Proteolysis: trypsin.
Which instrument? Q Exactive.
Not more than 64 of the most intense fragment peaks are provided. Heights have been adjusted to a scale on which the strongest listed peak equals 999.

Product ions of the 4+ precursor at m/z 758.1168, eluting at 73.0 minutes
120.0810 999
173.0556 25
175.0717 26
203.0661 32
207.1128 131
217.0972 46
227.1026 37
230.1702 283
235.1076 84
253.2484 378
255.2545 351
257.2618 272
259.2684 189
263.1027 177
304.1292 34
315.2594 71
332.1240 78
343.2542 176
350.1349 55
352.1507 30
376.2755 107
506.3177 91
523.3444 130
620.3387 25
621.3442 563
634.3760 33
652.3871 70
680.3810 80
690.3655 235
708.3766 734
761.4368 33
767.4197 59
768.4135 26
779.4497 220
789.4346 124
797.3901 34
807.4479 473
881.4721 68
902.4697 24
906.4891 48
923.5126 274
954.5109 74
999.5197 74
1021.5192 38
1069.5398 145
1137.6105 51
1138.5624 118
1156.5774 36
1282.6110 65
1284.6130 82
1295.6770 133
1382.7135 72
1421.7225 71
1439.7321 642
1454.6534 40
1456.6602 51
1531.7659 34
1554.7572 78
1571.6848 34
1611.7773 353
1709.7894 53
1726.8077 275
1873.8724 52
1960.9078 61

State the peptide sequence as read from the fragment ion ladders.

The neutral mass calculated from the precursor m/z 758.1168 and charge 4+ is 3028.438 Da.

The y series goes from the C-terminus, and its starting value is water plus a proton (19.018):
y1 376.2755: +357.2577 = K(+229.16)
y2 523.3444: +147.0689 = F
y3 652.3871: +129.0427 = E
y4 767.4197: +115.0326 = D
y5 923.5126: +156.0929 = R
y7 1137.6105: +214.0979 = possibly D + V (order not shown)
y9 1295.6770: +158.0665 = possibly A + S, or G + T (order not shown)
y10 1382.7135: +87.0365 = S
y11 1439.7321: +57.0186 = G
y12 1554.7572: +115.0251 = D
y13 1611.7773: +57.0201 = G
y14 1726.8077: +115.0304 = D
y15 1873.8724: +147.0647 = F
y16 1960.9078: +87.0354 = S
Last y -> MH+ (whole peptide): 1068.54 = residues left unassigned

In the b series, reading runs from the N-terminus and begins at a proton (1.007):
b1 343.2542: +342.2469 = L/I with the terminal +229.16
b2 506.3177: +163.0635 = Y
b3 621.3442: +115.0265 = D
b4 708.3766: +87.0324 = S
b5 807.4479: +99.0713 = V
b6 954.5109: +147.0630 = F
b7 1069.5398: +115.0289 = D
b8 1156.5774: +87.0376 = S

What the steps support is (tmt)-LYDSVFDSFDGDGS<158.0665><214.0979>RDEFK(tmt); they leave the rest open. Mass does not tell L from I, so L stands for either.

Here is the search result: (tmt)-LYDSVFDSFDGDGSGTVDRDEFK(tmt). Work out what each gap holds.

158.0665 Da is GT, whose residues add up to 158.069.
214.0979 Da is VD, whose residues add up to 214.095.
Calculated mass 3028.434 Da; observed 3028.438 Da.

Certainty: secure, 99%
Fragment matches: 120.08 = imm(F), 173.06 = int. DG, 175.07 = int. DS-CO, 203.07 = int. DS, 207.11 = int. SF-CO, 217.10 = int. SF-H2O, 230.17 = intact tag, 235.11 = int. SF, 263.10 = int. FD, 315.26 = a1, 332.12 = int. FDS-H2O, 343.25 = b1, 350.13 = int. FDS, 376.28 = y1, 506.32 = b2, 523.34 = y2, 621.34 = b3, 634.38 = y3-H2O, 652.39 = y3, 680.38 = a4, 690.37 = b4-H2O, 708.38 = b4, 767.42 = y4, 779.45 = a5, 789.43 = b5-H2O, 797.39 = y13-H2O++, 807.45 = b5, 906.49 = y5-NH3, 923.51 = y5, 954.51 = b6, 1021.52 = y6-NH3, 1069.54 = b7, 1137.61 = y7, 1138.56 = b8-H2O, 1156.58 = b8, 1295.68 = y9, 1382.71 = y10, 1421.72 = y11-H2O, 1439.73 = y11, 1554.76 = y12, 1611.78 = y13, 1709.79 = y14-NH3, 1726.81 = y14, 1873.87 = y15, 1960.91 = y16